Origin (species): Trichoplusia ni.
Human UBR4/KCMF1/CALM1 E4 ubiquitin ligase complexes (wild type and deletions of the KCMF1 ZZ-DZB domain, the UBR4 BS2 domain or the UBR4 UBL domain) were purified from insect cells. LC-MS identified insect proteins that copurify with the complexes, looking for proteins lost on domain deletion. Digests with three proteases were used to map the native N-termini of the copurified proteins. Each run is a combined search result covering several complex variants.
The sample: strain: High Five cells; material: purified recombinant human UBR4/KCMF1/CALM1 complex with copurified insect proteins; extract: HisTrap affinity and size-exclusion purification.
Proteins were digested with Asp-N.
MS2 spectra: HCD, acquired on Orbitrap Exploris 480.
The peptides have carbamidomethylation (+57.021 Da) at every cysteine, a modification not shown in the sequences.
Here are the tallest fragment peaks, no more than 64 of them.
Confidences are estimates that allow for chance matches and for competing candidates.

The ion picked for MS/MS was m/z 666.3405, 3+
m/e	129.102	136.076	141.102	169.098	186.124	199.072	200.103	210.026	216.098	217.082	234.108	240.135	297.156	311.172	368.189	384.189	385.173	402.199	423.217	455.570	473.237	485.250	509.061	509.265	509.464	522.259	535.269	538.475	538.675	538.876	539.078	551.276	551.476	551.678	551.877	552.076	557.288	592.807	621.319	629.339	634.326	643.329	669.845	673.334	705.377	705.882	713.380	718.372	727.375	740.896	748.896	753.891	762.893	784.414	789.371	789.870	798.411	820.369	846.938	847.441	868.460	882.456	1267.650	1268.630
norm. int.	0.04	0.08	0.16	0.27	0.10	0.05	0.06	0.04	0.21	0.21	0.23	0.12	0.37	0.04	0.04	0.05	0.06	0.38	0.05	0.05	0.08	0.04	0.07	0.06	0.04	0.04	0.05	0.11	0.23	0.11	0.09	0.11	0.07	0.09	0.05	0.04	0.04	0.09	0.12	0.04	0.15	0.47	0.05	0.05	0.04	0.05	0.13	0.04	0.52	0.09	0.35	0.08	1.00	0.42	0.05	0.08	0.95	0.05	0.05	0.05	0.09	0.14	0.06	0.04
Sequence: DRIREEAAATATPAAAPAQS (probable)
Modified residues: none; Theoretical neutral mass: 1995.9974 Da; Error: +1.1 ppm; From protein: 60S ribosomal protein L3 (LOC113506956, A0A7E5WYP5); Location: 395-414; Organism: Trichoplusia ni; Observed mass: 1996.000 Da
Interpreted peaks: 141.10 int PA-CO, 169.10 int PA, 200.10 int AQ, 216.10 y2-H2O, 217.08 y2-NH3, 234.11 y2, 240.14 int PAA, 297.16 int PAQ, 311.17 int PAAA, 368.19 b3-NH3, 384.19 y4-H2O, 385.17 y4-NH3, 402.20 y4, 473.24 y5, 557.29 b10++, 592.81 b11++, 634.33 b12-H2O++, 643.33 b12++, 718.37 b14-H2O++, 727.38 b14++, 753.89 b15-H2O++, 762.89 b15++, 798.41 b16++, 846.94 b17++, 847.44 b17++ M+1, 882.46 b18++, 1267.65 b12-H2O, 1268.63 b12-NH3